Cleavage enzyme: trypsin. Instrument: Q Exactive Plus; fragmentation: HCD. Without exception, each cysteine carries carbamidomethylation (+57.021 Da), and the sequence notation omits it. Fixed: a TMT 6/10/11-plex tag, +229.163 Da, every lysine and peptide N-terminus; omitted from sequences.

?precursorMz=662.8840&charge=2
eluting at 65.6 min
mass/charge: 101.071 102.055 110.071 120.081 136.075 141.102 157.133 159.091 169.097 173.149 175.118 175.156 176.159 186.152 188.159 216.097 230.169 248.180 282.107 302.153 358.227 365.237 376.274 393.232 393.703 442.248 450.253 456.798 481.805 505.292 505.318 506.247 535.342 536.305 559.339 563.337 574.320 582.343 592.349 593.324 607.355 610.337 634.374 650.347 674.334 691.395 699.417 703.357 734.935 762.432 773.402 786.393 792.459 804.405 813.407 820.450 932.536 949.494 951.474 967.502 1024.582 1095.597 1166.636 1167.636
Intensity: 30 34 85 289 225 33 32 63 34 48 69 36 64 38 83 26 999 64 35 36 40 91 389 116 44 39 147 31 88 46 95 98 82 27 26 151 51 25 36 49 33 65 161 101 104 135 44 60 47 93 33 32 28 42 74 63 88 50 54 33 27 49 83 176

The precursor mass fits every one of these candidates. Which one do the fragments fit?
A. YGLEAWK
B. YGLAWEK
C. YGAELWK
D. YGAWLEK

Option B.

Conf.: firm
Assigned peaks:
cleaved tag 230.169
y1 376.274
Imm-Y 136.075
b4 634.374
b3 563.337
b2 450.253
y3 691.395
b1 393.232
y2 505.318
y4 762.432
a1 365.237
y6 932.536
a3 535.342
b5 820.450
Imm-W 159.091
b6 949.494
Imm-E 102.055
a5 792.459